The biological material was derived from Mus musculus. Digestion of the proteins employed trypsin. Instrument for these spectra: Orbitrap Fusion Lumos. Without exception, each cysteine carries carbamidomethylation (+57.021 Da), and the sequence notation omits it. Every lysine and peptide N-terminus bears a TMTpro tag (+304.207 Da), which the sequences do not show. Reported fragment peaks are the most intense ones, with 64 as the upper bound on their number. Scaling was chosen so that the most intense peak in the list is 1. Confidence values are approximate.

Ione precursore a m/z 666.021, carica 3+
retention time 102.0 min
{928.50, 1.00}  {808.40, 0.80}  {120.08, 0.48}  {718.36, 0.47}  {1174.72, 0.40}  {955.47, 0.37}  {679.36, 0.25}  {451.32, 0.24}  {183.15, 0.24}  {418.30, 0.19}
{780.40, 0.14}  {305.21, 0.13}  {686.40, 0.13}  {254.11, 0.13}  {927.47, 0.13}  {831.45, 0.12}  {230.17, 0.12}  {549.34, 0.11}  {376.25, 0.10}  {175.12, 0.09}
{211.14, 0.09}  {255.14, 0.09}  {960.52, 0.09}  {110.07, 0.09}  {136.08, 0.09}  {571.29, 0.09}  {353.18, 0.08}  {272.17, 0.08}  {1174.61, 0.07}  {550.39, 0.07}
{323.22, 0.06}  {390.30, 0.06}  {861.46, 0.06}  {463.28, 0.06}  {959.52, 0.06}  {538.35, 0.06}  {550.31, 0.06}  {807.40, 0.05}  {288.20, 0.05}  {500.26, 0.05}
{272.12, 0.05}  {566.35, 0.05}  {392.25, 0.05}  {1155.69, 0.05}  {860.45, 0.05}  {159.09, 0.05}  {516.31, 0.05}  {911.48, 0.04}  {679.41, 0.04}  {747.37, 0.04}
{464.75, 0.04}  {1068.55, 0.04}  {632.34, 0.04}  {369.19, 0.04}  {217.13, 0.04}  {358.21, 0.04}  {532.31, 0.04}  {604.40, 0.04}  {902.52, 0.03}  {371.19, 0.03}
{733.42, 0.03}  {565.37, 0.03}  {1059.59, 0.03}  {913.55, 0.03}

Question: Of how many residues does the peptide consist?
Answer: Its length is 15 residues.

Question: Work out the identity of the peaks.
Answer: immonium F at 120.08, y1 at 175.12, internal-IP-28 at 183.15, internal-IP at 211.14, y2-17 at 255.14, y2 at 272.17, whole tag at 305.21, internal-FIP at 358.21, y3-17 at 369.19, b1 at 376.25, b2 at 463.28, y8^2 at 464.75, y4 at 500.26, b3-18 at 532.31, b3 at 550.31, y5 at 571.29, b4 at 679.36, y6 at 718.36, a5 at 780.40, b5 at 808.40, y7 at 831.45, y8-17 at 911.48, a6 at 927.47, y8 at 928.50, b6 at 955.47, b7 at 1068.55

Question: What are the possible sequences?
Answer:
1) ASSEEFIPIFANNPR | 0.99

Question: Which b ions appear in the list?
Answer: b1, b2, b3, b4, b5, b6 and b7.

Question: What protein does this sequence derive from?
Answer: Vacuolar protein sorting-associated protein 11 homolog (Vps11, Q91W86), residues 588 to 602.

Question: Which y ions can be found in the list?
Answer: y1, y2, y4, y5, y6, y7 and y8.